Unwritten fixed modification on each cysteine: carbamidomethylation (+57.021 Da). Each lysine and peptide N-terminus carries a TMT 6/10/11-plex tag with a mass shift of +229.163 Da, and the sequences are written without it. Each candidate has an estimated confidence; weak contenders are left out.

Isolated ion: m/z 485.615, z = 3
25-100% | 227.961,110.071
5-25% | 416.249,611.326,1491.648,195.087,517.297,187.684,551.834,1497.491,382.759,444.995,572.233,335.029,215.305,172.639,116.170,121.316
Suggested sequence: WTTIIGHLER
How sure: fairly high, 90%
Theoretical neutral mass: 1453.8244 Da
Bond coverage: 3 of 9
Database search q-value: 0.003
Source protein: Kinesin-like protein costa (cos, O16844)
Organism: Drosophila melanogaster
Neutral mass: 1453.823 Da
Residues whose order the peaks leave open: T3-I5, G6-R10
Peaks accounted for: H immonium at 110.07; b(1) at 416.25; b(2) at 517.30; y(5) at 611.33

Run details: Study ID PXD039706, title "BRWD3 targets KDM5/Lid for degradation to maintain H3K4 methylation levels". The biological material was derived from Drosophila melanogaster. The sample: material: embryos; time: 18-24 h after egg laying; extract: anti-HA immunoprecipitation; mixed conditions: BRWD3-HA IP and Oregon-R control IP, 3 replicates each. Digestion of the proteins employed trypsin. MS instrument: Orbitrap Fusion | fragmentation: HCD.